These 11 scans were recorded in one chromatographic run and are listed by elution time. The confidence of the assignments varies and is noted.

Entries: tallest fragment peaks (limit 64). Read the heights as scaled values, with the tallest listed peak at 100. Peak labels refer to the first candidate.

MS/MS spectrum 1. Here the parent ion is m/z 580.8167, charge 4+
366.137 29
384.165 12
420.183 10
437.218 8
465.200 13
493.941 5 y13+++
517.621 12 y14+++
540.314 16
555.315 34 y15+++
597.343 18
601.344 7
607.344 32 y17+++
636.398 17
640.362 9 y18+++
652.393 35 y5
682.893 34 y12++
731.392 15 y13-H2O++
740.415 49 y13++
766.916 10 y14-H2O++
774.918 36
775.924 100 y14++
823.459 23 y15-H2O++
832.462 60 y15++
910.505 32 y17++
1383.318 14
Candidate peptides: {"EGQSVGVIADGIDKNGKPH(ox)KVR": 0.20, "EGQSVGVIADGIDKNGKP(ox)HKVR": 0.15}
Positional isomers that this scan does not fully resolve.
Observed mass: 2319.238 Da

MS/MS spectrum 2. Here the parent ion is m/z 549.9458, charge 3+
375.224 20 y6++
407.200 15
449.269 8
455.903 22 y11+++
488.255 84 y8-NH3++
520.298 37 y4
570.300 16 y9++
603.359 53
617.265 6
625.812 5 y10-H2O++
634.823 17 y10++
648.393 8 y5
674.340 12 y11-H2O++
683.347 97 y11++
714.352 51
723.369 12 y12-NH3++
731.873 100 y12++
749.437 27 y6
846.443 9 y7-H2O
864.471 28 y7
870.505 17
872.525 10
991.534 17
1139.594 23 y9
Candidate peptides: {"NAPPEFQN(deam)TKLMTR": 0.98}
Bond coverage: 8 of 13; Source protein: Oxygen-evolving enhancer protein 1-1, chloroplastic (PSBO1, P23321); Taxon: Arabidopsis thaliana; Observed mass: 1646.816 Da

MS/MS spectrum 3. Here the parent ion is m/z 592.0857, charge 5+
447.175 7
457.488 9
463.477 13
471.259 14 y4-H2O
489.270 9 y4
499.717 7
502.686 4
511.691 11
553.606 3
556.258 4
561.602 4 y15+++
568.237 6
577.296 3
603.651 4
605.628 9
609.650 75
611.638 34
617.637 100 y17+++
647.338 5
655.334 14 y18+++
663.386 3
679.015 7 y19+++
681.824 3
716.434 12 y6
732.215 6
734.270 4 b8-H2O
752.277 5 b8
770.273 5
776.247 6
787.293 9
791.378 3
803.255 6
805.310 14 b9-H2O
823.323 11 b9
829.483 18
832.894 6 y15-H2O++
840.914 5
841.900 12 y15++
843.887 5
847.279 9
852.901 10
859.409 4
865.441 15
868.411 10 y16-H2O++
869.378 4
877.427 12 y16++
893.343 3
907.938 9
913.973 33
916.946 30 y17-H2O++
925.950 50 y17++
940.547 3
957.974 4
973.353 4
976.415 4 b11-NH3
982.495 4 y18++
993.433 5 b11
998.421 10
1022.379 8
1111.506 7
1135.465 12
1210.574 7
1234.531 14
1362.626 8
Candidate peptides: {"GGSTGYDNAVALPAGGRGDEEELVKENVK and an aluminium ion in place of three protons (+23.958 Da), position not fixed by the fragments": 0.40}
Observed mass: 2955.392 Da

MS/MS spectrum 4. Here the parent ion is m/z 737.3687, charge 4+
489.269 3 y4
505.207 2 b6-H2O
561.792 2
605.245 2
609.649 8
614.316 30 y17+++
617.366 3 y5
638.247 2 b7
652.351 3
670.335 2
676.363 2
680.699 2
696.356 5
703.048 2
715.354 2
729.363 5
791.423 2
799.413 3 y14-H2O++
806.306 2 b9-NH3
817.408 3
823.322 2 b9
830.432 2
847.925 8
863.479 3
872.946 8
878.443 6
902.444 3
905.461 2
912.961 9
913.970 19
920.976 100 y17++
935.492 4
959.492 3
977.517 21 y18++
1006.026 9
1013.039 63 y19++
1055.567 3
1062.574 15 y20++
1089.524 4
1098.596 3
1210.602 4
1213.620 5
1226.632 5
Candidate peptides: {"GGSTGYDNAVALPAGGR(me)GDEEELVKENVK": 0.15, "GGSTGYDNAVALPAGGRGDE(me)EELVKENVK": 0.05, "GGSTGYDNAVALPAGGRGDEE(me)ELVKENVK": 0.05, "GGSTGYDNAVALPAGGRGDEEE(me)LVKENVK": 0.05}
Positional isomers that this scan does not fully resolve.
Observed mass: 2945.446 Da

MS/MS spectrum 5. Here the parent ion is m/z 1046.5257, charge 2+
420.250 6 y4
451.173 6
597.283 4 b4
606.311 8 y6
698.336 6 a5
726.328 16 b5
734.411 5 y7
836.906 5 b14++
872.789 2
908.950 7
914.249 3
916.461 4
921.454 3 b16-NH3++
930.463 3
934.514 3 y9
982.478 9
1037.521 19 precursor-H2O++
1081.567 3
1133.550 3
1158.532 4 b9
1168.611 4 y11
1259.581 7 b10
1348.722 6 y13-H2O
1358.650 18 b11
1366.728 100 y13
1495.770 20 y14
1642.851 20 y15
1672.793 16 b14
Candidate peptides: {"K(me)FC(cam)FEPTSFTVKADSVSK": 0.30, "KFC(cam)FE(me)PTSFTVKADSVSK": 0.15}
Positional isomers that this scan does not fully resolve.
Observed mass: 2091.037 Da

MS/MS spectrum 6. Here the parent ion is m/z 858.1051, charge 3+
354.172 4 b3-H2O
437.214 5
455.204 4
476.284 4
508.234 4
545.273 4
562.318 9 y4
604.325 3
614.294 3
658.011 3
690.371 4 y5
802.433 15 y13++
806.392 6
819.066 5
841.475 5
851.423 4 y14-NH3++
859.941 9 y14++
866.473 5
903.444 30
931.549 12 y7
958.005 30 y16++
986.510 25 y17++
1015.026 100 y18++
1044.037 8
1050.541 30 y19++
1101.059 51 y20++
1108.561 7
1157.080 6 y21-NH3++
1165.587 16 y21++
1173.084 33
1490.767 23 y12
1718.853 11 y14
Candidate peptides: {"ELETAGGPVDLTDDLDKLQGKW(ox)R": 0.70}
Observed mass: 2571.293 Da

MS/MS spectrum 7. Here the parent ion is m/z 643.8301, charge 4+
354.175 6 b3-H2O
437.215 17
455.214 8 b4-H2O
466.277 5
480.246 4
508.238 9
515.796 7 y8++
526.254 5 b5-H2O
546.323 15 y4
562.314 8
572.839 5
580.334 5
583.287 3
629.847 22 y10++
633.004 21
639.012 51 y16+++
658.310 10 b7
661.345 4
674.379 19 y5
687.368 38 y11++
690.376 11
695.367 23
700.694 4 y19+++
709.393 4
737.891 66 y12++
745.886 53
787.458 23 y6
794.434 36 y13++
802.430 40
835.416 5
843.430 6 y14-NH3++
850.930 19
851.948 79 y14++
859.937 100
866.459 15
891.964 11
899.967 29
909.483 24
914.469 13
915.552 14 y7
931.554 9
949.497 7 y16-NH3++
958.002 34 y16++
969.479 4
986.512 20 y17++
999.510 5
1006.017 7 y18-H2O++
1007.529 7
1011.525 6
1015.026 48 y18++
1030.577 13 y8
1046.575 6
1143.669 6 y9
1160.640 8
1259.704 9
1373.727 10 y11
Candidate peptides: {"ELETAGGP(ox)VDLTDDLDKLQGKWR": 0.55}
Observed mass: 2571.291 Da

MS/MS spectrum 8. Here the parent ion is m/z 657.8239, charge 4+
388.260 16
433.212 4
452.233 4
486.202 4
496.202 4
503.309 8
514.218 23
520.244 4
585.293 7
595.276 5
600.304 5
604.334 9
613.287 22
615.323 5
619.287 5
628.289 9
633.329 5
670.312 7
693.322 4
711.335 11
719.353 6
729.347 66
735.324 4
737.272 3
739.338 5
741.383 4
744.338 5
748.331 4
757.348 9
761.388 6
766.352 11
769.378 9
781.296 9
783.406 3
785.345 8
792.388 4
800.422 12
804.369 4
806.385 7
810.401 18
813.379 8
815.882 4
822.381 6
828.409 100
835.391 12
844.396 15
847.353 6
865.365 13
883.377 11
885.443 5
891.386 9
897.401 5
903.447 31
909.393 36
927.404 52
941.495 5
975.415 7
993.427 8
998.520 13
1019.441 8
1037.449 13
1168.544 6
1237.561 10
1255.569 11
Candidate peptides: no reliable match
Observed mass: 2627.266 Da

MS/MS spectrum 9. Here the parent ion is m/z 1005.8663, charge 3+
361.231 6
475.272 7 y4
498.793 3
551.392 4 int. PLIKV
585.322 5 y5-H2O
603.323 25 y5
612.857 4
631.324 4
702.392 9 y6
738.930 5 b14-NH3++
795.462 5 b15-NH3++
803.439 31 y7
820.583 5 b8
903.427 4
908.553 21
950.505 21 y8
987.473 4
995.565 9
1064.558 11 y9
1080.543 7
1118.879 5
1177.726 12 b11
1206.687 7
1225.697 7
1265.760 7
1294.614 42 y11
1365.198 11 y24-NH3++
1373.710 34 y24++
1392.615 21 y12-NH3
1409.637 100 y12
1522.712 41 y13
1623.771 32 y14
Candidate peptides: {"GIVPLIKVDEISQTIDS(fo)DNFTVQNSVR": 0.40}
Observed mass: 3014.577 Da

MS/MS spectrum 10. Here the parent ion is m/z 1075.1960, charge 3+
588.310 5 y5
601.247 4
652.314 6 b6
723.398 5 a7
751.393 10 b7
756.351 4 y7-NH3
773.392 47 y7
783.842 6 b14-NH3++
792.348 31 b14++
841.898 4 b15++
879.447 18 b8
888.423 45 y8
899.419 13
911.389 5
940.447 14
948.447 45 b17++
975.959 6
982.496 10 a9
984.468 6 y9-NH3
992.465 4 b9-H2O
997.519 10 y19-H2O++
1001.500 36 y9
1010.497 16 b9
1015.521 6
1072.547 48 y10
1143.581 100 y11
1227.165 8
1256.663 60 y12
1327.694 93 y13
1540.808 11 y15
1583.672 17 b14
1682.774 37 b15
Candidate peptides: {"SRGFGFVQMSNENEVNVAIAALDGQNLEGR isolated at M+1": 0.90}
Bond coverage: 14 of 29; Observed mass: 3222.566 Da (M+1 peak)

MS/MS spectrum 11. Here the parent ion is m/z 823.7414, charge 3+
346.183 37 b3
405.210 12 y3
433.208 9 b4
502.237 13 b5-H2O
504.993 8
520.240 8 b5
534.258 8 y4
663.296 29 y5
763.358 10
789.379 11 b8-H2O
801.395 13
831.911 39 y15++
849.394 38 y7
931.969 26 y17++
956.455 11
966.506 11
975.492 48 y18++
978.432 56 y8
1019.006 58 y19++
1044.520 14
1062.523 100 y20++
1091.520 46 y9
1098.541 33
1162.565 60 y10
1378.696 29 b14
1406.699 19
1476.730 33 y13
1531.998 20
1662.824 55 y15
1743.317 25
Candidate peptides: {"(fo)-VFASSSTVSVADKAIESVEETER": 0.85}
Bond coverage: 13 of 22; Observed mass: 2468.202 Da

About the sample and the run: This sample is of Arabidopsis thaliana origin. Sample details: strain: Col-0; time: 2.5 weeks growth; medium: soil, 16 hour photoperiod. Digestion enzyme: trypsin. Instrument: Q Exactive.